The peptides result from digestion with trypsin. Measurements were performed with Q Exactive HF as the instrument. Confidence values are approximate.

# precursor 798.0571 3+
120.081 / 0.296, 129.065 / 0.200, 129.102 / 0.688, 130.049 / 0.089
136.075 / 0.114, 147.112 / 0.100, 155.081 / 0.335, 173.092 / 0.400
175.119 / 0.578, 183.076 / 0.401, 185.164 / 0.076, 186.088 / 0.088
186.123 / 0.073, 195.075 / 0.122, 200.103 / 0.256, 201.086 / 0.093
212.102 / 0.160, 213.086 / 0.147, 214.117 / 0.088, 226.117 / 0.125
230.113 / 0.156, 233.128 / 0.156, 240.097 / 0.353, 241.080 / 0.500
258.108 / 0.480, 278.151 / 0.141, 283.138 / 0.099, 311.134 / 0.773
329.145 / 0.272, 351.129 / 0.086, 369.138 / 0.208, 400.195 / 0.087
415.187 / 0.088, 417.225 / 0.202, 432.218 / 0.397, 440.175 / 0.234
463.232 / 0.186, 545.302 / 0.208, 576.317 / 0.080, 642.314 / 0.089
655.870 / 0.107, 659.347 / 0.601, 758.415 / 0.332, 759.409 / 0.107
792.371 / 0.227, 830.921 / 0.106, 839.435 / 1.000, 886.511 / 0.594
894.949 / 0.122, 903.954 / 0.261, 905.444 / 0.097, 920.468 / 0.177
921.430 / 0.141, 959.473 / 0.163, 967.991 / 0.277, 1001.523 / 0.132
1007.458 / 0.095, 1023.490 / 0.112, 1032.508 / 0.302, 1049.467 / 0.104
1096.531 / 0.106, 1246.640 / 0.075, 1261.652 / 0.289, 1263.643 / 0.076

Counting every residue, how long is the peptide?
20 residues long.

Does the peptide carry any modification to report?
None to report.

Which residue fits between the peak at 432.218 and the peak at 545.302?
A residue mass of 113.084, that of leucine or isoleucine (L/I), matches the observed gap of 113.084.

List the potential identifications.
#1 EAQEQEPYRPYDKVNIGAER, 99%

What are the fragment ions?
175.119 is y(1), 432.218 is y(4), 545.302 is y(5), 659.347 is y(6), 758.415 is y(7), 886.511 is y(8), 1001.523 is y(9), 1261.652 is y(11), 839.435 is y(14)(2+), 903.954 is y(15)(2+), 967.991 is y(16)(2+), 1032.508 is y(17)(2+), 1096.531 is y(18)(2+), 201.086 is b(2), 329.145 is b(3), 415.187 is y(4)-NH3, 642.314 is y(6)-NH3, 830.921 is y(14)-NH3(2+), 894.949 is y(15)-H2O(2+), 959.473 is y(16)-NH3(2+), 1023.490 is y(17)-H2O(2+), 183.076 is b(2)-H2O, 311.134 is b(3)-H2O, 440.175 is b(4)-H2O, 173.092 is a(2), 792.371 is prec-NH3(3+), 129.065 is internal GA, 186.123 is internal VN-CO, 200.103 is internal AQ, 214.117 is internal VN, 230.113 is internal QE-CO, 240.097 is internal QE-H2O, 258.108 is internal QE, 417.225 is internal PYR, 136.075 is imm. Y

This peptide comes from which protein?
Eisosome protein 1 (ALT_0790, A0AAN4PBB5, Aspergillus lentulus), residues 438 to 457; it is shared, with other genes numbering 1.

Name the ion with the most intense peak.
m/z 839.435 corresponds to y(14)(2+), i.e. the last 14 residues (PYRPYDKVNIGAER), charge 2+.